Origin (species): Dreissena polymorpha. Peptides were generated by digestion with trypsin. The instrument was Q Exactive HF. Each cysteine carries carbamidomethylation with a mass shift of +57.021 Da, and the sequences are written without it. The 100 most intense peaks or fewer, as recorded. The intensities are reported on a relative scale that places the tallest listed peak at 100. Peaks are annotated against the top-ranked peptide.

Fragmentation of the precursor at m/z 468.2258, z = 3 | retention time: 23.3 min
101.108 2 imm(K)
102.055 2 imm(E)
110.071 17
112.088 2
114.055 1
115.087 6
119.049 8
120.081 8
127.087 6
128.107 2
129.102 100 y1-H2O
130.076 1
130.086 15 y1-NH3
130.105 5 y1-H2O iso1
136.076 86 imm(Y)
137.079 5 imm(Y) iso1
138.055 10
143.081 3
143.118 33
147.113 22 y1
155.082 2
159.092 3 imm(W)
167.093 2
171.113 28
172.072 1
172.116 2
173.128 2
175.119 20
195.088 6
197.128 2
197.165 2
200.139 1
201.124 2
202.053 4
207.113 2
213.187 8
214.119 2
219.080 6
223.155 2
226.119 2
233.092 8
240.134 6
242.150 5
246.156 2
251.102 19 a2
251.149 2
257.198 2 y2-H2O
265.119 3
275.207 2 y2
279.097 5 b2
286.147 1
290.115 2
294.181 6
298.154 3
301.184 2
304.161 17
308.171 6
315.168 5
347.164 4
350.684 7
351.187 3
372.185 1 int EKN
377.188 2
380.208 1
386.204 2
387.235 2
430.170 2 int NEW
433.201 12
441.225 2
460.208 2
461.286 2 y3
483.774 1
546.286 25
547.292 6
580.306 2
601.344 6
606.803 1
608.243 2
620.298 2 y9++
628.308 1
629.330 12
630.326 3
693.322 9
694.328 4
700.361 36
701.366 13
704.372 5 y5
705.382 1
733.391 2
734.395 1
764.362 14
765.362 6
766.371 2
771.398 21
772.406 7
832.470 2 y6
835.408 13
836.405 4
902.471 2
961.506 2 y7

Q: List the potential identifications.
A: YDYEKNEWKK [99%]
Likely interfering peptide: VAAM[Oxidation]LEER [z=2] - b2 171.11, y1 175.12, b3 242.15, y2 304.16, y3 433.20, y4 546.29, y5 693.32, y6 764.36